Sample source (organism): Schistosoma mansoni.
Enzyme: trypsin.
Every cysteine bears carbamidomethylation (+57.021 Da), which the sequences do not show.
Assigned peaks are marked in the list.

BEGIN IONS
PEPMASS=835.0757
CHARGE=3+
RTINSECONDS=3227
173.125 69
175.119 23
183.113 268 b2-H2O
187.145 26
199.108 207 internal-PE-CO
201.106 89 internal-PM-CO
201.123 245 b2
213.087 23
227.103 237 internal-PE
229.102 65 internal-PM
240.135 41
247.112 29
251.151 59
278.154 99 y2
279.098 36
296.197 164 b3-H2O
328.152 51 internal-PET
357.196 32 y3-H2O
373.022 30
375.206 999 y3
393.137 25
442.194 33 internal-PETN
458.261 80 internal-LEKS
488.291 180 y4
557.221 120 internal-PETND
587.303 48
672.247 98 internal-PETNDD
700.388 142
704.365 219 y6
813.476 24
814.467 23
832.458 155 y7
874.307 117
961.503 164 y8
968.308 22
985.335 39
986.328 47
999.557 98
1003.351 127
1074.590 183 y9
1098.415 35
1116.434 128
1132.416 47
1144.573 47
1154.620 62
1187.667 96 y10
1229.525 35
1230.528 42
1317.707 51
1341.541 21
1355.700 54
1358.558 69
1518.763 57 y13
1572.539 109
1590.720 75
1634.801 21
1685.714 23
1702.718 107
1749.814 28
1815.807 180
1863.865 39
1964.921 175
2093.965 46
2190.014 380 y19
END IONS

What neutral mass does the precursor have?
First m/z − 1.00728, then × 3: 2502.205 Da.

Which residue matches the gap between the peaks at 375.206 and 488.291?
Here the gap is 113.085, a match for leucine or isoleucine (L/I) with its residue mass of 113.084.

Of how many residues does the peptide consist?
22 amino acid residues.

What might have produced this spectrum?
VTIPETNDDSDEILEKSEIPMK
Confidence: confident, 99%
Alternative assignments: none found

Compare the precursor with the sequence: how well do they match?
The m/z calculates to 835.0755, so the error is +0.2 ppm.

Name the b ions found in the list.
b2.